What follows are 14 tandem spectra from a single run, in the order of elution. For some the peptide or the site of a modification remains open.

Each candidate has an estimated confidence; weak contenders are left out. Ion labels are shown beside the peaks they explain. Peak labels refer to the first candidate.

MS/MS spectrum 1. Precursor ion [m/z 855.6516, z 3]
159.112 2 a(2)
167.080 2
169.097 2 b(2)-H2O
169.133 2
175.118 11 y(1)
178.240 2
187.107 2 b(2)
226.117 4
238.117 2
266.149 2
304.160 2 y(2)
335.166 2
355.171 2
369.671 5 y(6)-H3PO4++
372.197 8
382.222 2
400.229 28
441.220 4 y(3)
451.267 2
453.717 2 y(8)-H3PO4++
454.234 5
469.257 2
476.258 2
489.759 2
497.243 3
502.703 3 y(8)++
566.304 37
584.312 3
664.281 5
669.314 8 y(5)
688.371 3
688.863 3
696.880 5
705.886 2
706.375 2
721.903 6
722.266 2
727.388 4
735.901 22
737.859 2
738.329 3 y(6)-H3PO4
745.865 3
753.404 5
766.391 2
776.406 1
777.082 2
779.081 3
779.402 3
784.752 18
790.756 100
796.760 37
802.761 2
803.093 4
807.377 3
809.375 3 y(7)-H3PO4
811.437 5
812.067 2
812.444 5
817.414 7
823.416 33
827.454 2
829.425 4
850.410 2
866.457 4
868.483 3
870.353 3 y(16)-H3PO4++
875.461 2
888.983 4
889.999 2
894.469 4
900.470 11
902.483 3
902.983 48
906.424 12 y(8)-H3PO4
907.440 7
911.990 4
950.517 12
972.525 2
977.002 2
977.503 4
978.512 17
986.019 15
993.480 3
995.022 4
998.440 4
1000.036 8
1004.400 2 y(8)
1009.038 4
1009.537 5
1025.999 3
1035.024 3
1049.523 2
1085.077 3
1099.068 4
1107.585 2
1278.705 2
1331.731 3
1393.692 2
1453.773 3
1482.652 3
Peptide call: VSTGDTS(+79.97)PC(+57.02)GTEDSSPAS(+79.97)PMHER
Estimated confidence: 0.50
Alternative assignments: VSTGDTSPC(+57.02)GTEDSS(+79.97)PAS(+79.97)PMHER, probability 0.10; VSTGDT(+79.97)SPC(+57.02)GTEDSSPAS(+79.97)PMHER, probability 0.10; VST(+79.97)GDTSPC(+57.02)GTEDSSPAS(+79.97)PMHER, probability 0.05
The peaks do not settle the modification site.

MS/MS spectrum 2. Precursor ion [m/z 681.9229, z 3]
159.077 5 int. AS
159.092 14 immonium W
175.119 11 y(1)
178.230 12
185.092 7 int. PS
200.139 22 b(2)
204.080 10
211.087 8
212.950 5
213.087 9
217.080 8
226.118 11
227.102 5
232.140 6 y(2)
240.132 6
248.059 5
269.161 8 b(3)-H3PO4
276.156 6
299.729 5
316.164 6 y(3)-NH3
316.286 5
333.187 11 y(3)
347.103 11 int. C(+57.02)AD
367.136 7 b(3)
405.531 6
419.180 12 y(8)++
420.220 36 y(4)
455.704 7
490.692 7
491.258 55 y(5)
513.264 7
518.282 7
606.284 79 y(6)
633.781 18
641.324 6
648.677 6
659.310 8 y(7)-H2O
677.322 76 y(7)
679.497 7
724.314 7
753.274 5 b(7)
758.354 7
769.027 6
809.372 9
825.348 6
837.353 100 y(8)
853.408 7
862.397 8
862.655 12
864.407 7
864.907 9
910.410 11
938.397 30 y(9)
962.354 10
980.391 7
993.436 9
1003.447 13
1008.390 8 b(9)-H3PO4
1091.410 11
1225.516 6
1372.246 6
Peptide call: AKS(+79.97)PSSDS(+79.97)WTC(+57.02)ADASTGR
Estimated confidence: 0.55
Alternative assignments: AKS(+79.97)PSS(+79.97)DSWTC(+57.02)ADASTGR, probability 0.15; AKS(+79.97)PS(+79.97)SDSWTC(+57.02)ADASTGR, probability 0.15
The peaks do not settle the modification site.

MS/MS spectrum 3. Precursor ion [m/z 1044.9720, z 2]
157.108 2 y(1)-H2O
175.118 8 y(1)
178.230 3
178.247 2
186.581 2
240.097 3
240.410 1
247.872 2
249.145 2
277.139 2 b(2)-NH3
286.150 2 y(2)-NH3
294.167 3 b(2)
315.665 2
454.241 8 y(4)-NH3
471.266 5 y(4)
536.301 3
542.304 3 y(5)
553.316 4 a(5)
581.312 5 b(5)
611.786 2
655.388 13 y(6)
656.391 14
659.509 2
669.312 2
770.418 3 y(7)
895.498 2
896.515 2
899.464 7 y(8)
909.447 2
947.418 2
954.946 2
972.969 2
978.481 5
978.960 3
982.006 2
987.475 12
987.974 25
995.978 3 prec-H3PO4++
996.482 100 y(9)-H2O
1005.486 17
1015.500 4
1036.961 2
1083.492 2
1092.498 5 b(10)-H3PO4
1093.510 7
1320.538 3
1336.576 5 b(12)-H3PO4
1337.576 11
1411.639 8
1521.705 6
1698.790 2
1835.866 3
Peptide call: RHSSLPTES(+79.97)DEDIAPAQR
Estimated confidence: 0.80
Alternative assignments: RHSSLPT(+79.97)ESDEDIAPAQR, probability 0.15
The peaks do not settle the modification site.

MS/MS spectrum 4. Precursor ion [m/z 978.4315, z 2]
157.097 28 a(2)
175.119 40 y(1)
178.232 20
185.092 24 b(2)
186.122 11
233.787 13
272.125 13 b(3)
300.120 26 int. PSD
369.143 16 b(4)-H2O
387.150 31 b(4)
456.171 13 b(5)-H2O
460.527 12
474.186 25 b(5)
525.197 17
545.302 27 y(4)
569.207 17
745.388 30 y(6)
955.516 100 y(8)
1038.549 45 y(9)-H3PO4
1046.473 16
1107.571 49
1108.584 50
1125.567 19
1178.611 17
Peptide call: SPSDSSTAST(+79.97)PIAEQIER
Estimated confidence: 0.75
Alternative assignments: SPSDSSTAS(+79.97)TPIAEQIER, probability 0.10; SPSDSST(+79.97)ASTPIAEQIER, probability 0.10
The peaks do not settle the modification site.

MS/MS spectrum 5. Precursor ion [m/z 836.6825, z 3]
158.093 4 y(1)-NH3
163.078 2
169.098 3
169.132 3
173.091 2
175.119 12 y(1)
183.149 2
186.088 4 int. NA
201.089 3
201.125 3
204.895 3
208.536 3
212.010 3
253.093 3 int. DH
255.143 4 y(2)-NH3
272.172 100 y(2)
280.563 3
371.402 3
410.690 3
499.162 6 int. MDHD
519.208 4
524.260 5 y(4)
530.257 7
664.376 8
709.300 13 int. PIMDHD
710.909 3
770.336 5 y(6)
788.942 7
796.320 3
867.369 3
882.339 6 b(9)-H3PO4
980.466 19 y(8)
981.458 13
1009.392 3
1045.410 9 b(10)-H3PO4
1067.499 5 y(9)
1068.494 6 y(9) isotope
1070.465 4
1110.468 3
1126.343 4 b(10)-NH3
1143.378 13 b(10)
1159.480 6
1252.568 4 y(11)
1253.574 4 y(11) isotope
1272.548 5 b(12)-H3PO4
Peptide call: S(+79.97)QNSHGSSDYINASPIMDHDPR
Estimated confidence: 0.25
Alternative assignments: SQNS(+79.97)HGSSDYINASPIMDHDPR, probability 0.25; SQNSHGSS(+79.97)DYINASPIMDHDPR, probability 0.20; SQNSHGS(+79.97)SDYINASPIMDHDPR, probability 0.15
The peaks do not settle the modification site.

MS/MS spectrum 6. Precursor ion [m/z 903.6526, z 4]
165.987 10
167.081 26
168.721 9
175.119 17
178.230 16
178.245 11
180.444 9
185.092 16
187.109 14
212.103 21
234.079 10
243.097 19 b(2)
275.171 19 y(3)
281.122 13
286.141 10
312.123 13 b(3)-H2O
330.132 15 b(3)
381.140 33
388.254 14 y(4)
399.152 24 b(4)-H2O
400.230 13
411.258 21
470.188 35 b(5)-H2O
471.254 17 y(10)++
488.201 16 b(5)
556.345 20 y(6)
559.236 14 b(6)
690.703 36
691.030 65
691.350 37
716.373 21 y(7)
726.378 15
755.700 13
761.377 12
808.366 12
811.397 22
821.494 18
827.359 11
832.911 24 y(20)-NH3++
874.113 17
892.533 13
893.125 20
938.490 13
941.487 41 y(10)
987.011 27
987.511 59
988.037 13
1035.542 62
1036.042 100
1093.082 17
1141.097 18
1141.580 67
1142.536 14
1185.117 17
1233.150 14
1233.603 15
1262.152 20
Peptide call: (+42.01)-AESSAATQS(+79.97)PSVSSSSSGAEPSALGGGGGSPGAC(+57.02)PALGAK
Estimated confidence: 0.45

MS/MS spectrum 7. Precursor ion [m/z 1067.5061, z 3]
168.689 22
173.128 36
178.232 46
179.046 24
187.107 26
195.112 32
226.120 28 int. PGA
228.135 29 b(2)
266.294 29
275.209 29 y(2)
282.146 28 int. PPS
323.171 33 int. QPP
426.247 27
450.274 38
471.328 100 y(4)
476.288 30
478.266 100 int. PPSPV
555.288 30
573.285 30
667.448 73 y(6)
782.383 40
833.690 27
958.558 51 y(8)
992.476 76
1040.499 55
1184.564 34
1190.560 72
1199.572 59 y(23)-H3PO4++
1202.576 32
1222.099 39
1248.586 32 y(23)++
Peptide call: VQPPSPVPPGAEASDSS(+79.97)DDESLYQPVPVKK
Estimated confidence: 0.15
Alternative assignments: VQPPSPVPPGAEAS(+79.97)DSSDDESLYQPVPVKK, probability 0.15; VQPPSPVPPGAEASDS(+79.97)SDDESLYQPVPVKK, probability 0.15; VQPPSPVPPGAEASDSSDDES(+79.97)LYQPVPVKK, probability 0.10
The peaks do not settle the modification site.

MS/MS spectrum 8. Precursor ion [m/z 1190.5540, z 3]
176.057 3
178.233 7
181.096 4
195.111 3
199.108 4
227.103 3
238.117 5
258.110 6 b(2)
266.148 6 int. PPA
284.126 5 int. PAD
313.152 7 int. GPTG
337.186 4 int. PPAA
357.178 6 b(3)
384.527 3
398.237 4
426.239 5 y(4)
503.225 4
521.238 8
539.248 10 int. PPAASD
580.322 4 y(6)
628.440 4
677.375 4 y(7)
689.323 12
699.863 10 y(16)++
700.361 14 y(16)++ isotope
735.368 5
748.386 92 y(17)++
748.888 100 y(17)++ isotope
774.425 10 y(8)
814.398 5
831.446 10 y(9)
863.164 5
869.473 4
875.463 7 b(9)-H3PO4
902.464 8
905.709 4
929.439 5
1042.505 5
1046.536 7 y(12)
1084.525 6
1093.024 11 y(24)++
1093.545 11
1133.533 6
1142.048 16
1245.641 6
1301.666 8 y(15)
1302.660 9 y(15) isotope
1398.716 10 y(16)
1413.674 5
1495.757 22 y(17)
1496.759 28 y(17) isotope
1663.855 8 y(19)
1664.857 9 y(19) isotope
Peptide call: EQVVT(+79.97)PPAASDIPADS(+79.97)PAPAPPGPTGSAGPPGPPGPR
Estimated confidence: 0.75
Alternative assignments: EQVVT(+79.97)PPAAS(+79.97)DIPADSPAPAPPGPTGSAGPPGPPGPR, probability 0.10; EQVVTPPAAS(+79.97)DIPADS(+79.97)PAPAPPGPTGSAGPPGPPGPR, probability 0.05
The peaks do not settle the modification site.

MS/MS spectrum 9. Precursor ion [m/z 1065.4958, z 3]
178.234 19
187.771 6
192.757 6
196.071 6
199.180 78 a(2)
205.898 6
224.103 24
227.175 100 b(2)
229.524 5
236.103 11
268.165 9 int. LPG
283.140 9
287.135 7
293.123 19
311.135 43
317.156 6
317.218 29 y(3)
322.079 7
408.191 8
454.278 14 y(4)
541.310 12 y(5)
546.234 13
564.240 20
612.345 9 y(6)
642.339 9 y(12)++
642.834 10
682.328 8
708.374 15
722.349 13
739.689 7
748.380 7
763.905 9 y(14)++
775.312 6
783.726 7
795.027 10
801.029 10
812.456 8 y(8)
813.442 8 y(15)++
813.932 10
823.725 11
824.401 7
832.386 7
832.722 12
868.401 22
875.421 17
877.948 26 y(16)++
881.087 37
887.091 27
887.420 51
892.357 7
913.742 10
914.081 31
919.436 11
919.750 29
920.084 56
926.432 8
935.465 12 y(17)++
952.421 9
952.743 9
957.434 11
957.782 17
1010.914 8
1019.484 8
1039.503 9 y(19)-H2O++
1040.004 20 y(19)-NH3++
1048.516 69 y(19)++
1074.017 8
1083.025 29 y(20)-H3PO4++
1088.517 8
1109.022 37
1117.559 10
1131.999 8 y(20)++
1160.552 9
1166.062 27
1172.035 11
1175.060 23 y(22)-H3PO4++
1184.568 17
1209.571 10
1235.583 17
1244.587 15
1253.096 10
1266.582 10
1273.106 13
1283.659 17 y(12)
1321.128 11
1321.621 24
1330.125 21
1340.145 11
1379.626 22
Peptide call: LLLPGSS(+79.97)PSS(+79.97)PEDEVKDREGEVTASHGLK
Estimated confidence: 0.80
Alternative assignments: LLLPGS(+79.97)SPSS(+79.97)PEDEVKDREGEVTASHGLK, probability 0.15
The peaks do not settle the modification site.

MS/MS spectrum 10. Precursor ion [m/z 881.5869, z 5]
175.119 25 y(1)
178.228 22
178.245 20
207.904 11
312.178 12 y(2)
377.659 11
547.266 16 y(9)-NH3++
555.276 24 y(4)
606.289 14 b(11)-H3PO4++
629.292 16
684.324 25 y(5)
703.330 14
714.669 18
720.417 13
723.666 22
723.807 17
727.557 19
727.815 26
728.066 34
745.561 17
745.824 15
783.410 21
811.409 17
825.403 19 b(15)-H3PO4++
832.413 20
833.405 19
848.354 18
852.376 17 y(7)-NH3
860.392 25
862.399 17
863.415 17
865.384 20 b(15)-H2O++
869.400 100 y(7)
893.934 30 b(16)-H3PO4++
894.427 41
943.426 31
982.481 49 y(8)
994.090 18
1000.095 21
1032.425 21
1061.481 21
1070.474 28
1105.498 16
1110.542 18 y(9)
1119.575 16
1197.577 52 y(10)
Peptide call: ARS(+79.97)ASQDRLEDVTTHHPWPC(+57.02)STS(+79.97)QDALSQLGQEGWHR
Estimated confidence: 0.15
Alternative assignments: ARS(+79.97)ASQDRLEDVTTHHPWPC(+57.02)S(+79.97)TSQDALSQLGQEGWHR, probability 0.15; ARSAS(+79.97)QDRLEDVTTHHPWPC(+57.02)STS(+79.97)QDALSQLGQEGWHR, probability 0.15; ARSAS(+79.97)QDRLEDVTTHHPWPC(+57.02)S(+79.97)TSQDALSQLGQEGWHR, probability 0.15
The peaks do not settle the modification site.

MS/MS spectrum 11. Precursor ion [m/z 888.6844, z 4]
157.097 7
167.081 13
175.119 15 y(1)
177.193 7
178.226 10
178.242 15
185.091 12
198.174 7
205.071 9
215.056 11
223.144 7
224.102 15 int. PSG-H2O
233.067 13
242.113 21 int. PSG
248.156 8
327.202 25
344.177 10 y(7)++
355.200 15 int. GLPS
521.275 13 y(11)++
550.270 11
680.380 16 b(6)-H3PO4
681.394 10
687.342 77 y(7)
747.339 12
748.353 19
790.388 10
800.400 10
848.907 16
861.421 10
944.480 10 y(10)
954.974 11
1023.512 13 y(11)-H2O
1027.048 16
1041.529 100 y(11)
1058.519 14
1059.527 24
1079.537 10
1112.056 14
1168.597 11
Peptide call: RLNNLS(+79.97)PASHLASSS(+79.97)PPPGLPSGLPSGLPSGSPSR
Estimated confidence: 0.25
Alternative assignments: RLNNLS(+79.97)PASHLASSSPPPGLPS(+79.97)GLPSGLPSGSPSR, probability 0.05; RLNNLS(+79.97)PASHLASS(+79.97)SPPPGLPSGLPSGLPSGSPSR, probability 0.05; RLNNLS(+79.97)PAS(+79.97)HLASSSPPPGLPSGLPSGLPSGSPSR, probability 0.05
The peaks do not settle the modification site.

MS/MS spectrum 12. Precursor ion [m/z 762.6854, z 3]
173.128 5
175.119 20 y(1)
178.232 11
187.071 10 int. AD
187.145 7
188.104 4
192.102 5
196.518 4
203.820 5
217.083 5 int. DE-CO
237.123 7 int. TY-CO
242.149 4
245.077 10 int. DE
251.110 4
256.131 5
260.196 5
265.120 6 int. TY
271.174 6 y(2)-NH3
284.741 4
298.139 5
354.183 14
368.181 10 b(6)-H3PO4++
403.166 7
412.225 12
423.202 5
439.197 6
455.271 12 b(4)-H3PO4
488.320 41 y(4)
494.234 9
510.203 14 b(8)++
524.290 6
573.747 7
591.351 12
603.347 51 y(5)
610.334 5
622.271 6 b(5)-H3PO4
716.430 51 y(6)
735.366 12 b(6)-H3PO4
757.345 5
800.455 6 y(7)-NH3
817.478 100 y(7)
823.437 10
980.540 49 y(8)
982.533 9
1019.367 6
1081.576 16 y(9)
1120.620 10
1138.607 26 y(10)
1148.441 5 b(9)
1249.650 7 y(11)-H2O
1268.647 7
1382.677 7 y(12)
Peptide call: KRTS(+79.97)S(+79.97)IADEGTYTLDSILR
Estimated confidence: 0.65
Alternative assignments: KRT(+79.97)SS(+79.97)IADEGTYTLDSILR, probability 0.25
The peaks do not settle the modification site.

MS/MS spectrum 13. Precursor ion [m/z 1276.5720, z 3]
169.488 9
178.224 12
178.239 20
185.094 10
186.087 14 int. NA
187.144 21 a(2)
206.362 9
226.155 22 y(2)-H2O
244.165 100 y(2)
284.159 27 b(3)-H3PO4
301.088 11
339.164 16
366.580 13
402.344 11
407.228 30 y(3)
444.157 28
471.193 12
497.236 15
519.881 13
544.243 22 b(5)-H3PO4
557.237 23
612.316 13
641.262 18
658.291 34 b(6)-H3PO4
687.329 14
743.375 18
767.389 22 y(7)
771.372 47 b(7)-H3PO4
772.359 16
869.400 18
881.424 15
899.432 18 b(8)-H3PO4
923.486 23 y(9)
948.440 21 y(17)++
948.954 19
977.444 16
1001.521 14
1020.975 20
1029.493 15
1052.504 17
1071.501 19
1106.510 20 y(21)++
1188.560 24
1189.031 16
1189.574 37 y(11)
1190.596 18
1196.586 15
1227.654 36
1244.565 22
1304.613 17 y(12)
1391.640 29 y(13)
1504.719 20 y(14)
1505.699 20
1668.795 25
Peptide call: TLS(+79.97)MENIQSLNAAYATSGPMYLSDHEGVASTTYPK
Estimated confidence: 0.55
Alternative assignments: T(+79.97)LSMENIQSLNAAYATSGPMYLSDHEGVASTTYPK, probability 0.35
The peaks do not settle the modification site.

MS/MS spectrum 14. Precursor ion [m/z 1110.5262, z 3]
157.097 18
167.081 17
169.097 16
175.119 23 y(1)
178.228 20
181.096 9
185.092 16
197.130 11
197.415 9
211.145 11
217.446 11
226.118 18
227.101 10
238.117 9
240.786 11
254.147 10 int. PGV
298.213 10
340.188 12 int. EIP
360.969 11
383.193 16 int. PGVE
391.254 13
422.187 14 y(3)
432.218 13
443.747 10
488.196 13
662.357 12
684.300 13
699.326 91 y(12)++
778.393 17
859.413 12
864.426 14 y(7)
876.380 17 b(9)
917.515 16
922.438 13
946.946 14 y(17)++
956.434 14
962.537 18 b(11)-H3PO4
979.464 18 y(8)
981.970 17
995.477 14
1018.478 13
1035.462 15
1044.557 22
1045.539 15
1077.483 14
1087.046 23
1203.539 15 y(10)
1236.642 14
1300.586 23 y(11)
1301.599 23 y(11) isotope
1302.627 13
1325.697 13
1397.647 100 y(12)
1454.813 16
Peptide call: ASGSLS(+79.97)PPVLAPLS(+79.97)PGVEIPPSHDLSLESC(+57.02)R
Estimated confidence: 0.60
Alternative assignments: ASGS(+79.97)LSPPVLAPLS(+79.97)PGVEIPPSHDLSLESC(+57.02)R, probability 0.15; AS(+79.97)GSLSPPVLAPLS(+79.97)PGVEIPPSHDLSLESC(+57.02)R, probability 0.10
The peaks do not settle the modification site.

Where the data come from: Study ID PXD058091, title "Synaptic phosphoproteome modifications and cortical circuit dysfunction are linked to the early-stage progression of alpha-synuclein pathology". Material from Mus musculus was analysed. The sample: strain: C57; material: sensorimotor cortex homogenate; treatment: alpha-synuclein preformed fibrils; time: 3 months post-injection; extract: phosphopeptide enrichment (PolyMAC). Proteins were cut into peptides with trypsin. Acquired on Orbitrap Fusion Lumos with HCD.